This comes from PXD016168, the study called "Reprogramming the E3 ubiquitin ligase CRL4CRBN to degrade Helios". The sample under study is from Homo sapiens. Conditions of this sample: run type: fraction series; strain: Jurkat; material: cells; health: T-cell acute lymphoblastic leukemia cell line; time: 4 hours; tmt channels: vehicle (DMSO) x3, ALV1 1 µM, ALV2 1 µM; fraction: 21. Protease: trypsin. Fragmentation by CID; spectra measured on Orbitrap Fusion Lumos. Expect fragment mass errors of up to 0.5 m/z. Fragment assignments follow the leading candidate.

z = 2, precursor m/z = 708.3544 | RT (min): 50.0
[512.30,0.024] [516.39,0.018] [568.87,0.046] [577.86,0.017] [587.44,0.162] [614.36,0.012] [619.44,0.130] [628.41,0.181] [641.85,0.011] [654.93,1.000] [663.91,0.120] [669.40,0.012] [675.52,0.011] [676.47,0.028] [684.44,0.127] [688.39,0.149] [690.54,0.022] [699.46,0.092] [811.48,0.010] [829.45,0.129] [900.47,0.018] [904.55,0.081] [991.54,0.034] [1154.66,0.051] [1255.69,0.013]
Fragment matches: 512.30: y5; 829.45: y8 +PGY; 516.39: b3 +[TMT6plex]-TGQ; 587.44: b4 +A; 684.44: b5 +P; 904.55: b7 +GY; 991.54: b8 +S; 1154.66: b9 +Y; 1255.69: b10 +T; 811.48: y8-H2O; 699.46: precursor-H2O(2+)
Proposed peptides:
- [TMT6plex]-TGQAPGYSYTAA	confident, 99%
Calculated monoisotopic mass: 1414.6931 Da | Mass error: +0.8 ppm | Share of listed intensity explained: 30% | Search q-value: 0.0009 | Organism: Homo sapiens | Specificity: one end was not made by the enzyme